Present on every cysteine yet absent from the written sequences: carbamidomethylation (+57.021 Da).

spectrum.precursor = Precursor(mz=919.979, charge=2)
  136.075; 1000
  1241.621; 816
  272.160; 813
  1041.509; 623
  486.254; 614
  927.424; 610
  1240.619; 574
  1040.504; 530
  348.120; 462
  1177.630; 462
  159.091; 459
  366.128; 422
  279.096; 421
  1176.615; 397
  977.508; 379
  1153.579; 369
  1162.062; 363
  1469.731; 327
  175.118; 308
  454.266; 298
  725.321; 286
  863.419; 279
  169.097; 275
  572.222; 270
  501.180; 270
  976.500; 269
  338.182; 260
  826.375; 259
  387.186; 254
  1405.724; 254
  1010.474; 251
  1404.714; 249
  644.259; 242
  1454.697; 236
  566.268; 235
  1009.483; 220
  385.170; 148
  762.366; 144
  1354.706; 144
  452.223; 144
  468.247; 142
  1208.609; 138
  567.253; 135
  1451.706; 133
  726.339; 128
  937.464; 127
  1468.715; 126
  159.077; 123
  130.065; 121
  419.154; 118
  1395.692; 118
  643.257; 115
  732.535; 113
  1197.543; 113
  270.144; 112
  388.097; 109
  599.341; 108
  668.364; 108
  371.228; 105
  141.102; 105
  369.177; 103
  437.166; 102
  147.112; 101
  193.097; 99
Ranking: {"TGIVDISILTTGM[Oxidation]SATSR": 0.99}
Bonds covered: 12 of 17
Neutral mass: 1837.943 Da
Order not fixed by the main ion series: T1-G2, G12-S14, A15-S17
Fragment assignments:
* 159.077 = b2
* 175.118 = y1
* 272.160 = b3
* 371.228 = b4
* 468.247 = b5-H2O
* 486.254 = b5
* 599.341 = b6
* 668.364 = b7-H2O
* 725.321 = y7
* 826.375 = y8
* 863.419 = y9-CH4SO
* 927.424 = y9
* 976.500 = y10-CH4SO
* 1040.504 = y10
* 1041.509 = y10 iso1
* 1153.579 = y11
* 1176.615 = y12-CH4SO
* 1240.619 = y12
* 1241.621 = y12 iso1
* 1405.724 = b14
* 1451.706 = y14-NH3
* 1468.715 = y14

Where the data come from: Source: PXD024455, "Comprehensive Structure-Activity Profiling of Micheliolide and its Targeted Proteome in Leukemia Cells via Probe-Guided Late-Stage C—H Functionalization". The biological material was derived from Homo sapiens. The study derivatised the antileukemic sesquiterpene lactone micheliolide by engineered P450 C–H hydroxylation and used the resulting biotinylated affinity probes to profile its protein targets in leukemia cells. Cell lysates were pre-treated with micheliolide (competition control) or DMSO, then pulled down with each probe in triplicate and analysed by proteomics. Cleaved with trypsin. The instrument was Q Exactive Plus, and the fragmentation method was HCD.